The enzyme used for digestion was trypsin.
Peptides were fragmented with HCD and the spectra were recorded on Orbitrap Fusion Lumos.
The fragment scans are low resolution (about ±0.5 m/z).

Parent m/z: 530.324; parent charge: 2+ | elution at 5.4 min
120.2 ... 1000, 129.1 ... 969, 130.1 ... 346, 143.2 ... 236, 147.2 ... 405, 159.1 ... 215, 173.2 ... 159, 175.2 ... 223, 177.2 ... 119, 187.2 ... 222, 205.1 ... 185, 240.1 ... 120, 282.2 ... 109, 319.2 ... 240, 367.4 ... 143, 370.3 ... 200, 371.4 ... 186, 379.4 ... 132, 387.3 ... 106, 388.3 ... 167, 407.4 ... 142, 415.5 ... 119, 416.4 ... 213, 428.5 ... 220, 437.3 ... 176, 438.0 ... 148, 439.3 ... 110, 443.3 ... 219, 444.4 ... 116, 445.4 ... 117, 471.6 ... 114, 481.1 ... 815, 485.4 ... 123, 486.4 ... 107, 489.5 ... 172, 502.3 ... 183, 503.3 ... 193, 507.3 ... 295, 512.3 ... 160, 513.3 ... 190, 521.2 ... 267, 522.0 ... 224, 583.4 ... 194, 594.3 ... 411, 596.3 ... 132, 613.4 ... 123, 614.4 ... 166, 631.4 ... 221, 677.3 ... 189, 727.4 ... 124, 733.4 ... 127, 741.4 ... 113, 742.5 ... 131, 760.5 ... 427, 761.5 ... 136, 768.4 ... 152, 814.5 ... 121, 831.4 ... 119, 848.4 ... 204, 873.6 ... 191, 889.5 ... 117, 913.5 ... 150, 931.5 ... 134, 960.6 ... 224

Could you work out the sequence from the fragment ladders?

With m/z 530.324 and charge 2+, the precursor has a neutral mass of 1058.633 Da.

y series read C-terminus first; origin at water plus a proton (19.018):
y1 147.2: +128.2 = K/Q
y3 388.3: +241.1 = possibly K/Q + L/I
y4 503.3: +115.0 = D
y5 631.4: +128.1 = K/Q
y6 760.5: +129.1 = E
y7 873.6: +113.1 = L/I
y8 960.6: +87.0 = S
Gap between the last y ion and the whole peptide (MH+): 99.0 = V

b series (read from the N-terminus; start 1.007, a proton):
b? 187.2: +186.2 = possibly W, or A + D, or E + G, or S + V
b? 913.5: +726.3 = a stretch that the mass alone does not identify
From the last b ion to the whole peptide (MH+ - H2O): 128.1 = K/Q

Combined: VSLE(K/Q)D<gap 241.1>(K/Q). These steps give only the mass of each gap. I and L are not distinguished.

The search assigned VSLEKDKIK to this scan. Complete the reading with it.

Gap 241.1 -> KI (241.179)
Peptide mass: 1058.634 Da (calculated).

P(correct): 99%
Interpreted peaks: 129.1 [y1-H2O+], 147.2 [y1+], 159.1 [a2+], 187.2 [b2+], 282.2 [b3-H2O+], 370.3 [y3-H2O+], 388.3 [y3+], 437.3 [y7++], 481.1 [y8++], 485.4 [y4-H2O+], 503.3 [y4+], 631.4 [y5+], 742.5 [y6-H2O+], 760.5 [y6+], 761.5 [y6+ isotope], 873.6 [y7+], 913.5 [b8+], 960.6 [y8+]